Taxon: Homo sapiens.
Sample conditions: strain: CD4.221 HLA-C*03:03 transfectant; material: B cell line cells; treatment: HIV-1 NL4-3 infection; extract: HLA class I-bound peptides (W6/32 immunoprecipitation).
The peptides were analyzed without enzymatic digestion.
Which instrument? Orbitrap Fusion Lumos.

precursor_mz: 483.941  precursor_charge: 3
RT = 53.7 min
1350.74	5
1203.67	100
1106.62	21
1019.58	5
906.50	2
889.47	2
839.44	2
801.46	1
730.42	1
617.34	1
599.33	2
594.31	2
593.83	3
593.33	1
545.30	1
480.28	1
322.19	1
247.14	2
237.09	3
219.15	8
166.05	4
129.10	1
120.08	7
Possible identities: {"VFPSIVGRPRHQG": "confident"}
Theoretical neutral mass: 1448.8001 Da
Matched intensity: 90%
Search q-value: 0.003
Precursor neutral mass: 1448.801 Da
Residues the ladder does not order: V6-R8, P9-G13
Marked peaks: 120.08: F immonium | 219.15: a_2 | 247.14: b_2 | 545.30: y_10-NH3++ | 593.33: y_11-H2O++ | 593.83: y_11-NH3++ | 594.31: y_5 | 889.47: y_8-NH3 | 906.50: y_8 | 1019.58: y_9 | 1106.62: y_10 | 1203.67: y_11 | 1350.74: y_12